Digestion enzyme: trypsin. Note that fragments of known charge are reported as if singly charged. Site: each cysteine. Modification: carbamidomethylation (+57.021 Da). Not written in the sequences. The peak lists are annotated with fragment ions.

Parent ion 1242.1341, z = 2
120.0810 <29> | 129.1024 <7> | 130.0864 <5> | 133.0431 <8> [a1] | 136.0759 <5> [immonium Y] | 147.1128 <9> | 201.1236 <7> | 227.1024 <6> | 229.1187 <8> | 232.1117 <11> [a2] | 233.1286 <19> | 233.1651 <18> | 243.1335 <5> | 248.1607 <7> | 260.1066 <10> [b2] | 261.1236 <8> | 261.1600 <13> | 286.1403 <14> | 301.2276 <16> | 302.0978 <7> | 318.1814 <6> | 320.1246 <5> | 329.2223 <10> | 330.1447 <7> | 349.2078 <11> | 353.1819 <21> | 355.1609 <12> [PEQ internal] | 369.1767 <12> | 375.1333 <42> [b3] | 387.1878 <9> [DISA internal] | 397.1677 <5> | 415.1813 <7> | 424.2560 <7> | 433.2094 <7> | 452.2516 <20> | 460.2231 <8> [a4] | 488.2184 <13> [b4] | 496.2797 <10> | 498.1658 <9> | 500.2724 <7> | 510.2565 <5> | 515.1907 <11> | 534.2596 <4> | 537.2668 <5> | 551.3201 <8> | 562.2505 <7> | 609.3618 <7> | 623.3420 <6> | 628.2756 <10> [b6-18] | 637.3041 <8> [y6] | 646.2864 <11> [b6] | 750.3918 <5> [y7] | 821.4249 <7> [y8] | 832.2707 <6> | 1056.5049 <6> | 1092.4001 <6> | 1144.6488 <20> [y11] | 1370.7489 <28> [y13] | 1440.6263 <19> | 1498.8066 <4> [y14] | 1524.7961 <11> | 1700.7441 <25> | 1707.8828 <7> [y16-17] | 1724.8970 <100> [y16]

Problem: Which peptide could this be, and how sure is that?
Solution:
  CVDISAIPEQPEPLLALGYANGR - 0.99

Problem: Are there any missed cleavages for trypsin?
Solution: Missed sites: 0.

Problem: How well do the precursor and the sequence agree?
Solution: Theory gives m/z 1242.1336; the error is then +0.4 ppm.

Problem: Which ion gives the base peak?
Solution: The peak at m/z 1724.8970 belongs to y16, i.e. the last 16 residues (PEQPEPLLALGYANGR), charge 1+.

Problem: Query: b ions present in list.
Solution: b2, b3, b4 and b6.